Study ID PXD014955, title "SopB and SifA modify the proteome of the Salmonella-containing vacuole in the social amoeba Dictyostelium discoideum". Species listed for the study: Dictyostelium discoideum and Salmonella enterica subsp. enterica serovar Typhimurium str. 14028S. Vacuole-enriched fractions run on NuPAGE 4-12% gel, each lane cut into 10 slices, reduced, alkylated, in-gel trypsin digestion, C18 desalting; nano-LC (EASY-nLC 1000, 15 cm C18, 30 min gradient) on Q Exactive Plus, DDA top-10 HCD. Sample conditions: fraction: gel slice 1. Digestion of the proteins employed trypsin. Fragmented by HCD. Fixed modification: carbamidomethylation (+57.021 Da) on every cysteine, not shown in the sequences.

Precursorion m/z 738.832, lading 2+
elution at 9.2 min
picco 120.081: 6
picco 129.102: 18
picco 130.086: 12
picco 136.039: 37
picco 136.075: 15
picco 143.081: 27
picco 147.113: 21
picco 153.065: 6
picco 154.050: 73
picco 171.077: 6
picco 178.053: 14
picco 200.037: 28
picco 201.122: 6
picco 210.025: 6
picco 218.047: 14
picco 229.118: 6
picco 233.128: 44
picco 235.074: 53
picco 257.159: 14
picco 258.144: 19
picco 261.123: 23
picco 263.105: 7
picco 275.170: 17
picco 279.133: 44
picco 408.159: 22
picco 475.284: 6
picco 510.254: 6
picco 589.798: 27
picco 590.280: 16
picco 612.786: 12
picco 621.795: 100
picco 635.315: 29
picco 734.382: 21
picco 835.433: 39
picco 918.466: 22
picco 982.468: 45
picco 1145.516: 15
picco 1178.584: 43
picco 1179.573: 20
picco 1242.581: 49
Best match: SM[Oxidation]PYM[Oxidation]TVCSIQK, 99%
Mods: oxidation on M2 and oxidation on M5; Chemical formula: C61H101N15O21S3; Explained intensity: 69%; Protein match: Protein P80 (p80, Q7YXD4); Protein positions: 236-247
Fragment annotation: 129.102 y1-H2O; 130.086 y1-NH3; 136.075 immonium Y; 147.113 y1; 171.077 b2-CH4SO; 201.122 internal TV; 233.128 internal PY-CO; 235.074 b2; 257.159 y2-H2O; 258.144 y2-NH3; 261.123 internal PY; 275.170 y2; 408.159 internal M[Oxidation]PY; 475.284 y4; 589.798 y10-CH4SO 2+; 612.786 y10-H2O 2+; 621.795 y10 2+; 635.315 y5; 734.382 y6; 835.433 y7; 918.466 y8-CH4SO; 982.468 y8; 1145.516 y9; 1178.584 y10-CH4SO; 1242.581 y10